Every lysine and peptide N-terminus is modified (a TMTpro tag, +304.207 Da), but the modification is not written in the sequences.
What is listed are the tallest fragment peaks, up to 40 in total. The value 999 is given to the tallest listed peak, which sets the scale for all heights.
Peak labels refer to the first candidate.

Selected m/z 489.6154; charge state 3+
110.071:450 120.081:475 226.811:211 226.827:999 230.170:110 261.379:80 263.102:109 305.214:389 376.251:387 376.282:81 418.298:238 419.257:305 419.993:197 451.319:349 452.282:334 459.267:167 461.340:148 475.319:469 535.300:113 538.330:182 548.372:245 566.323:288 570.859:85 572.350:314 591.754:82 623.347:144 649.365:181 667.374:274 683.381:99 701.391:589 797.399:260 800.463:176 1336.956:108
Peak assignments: y4 at 459.267 | y5 at 572.350 | y6 at 701.391 | y7 at 800.463 | b2 at 419.257 | b3 at 566.323 | b4 at 667.374 | y6-H2O at 683.381 | b4-H2O at 649.365 | a3 at 538.330 | immonium F at 120.081 | tag ion at 305.214
Candidates, best first:
1. GGFTVELNGIR, probability 99%
Calculated mass: 1465.8214 Da
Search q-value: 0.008
Measured neutral mass: 1465.824 Da
Residues the ladder does not order: G1-G2, N8-R11

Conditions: The digesting enzyme was trypsin. Tandem mass spectra were obtained on Orbitrap Fusion Lumos.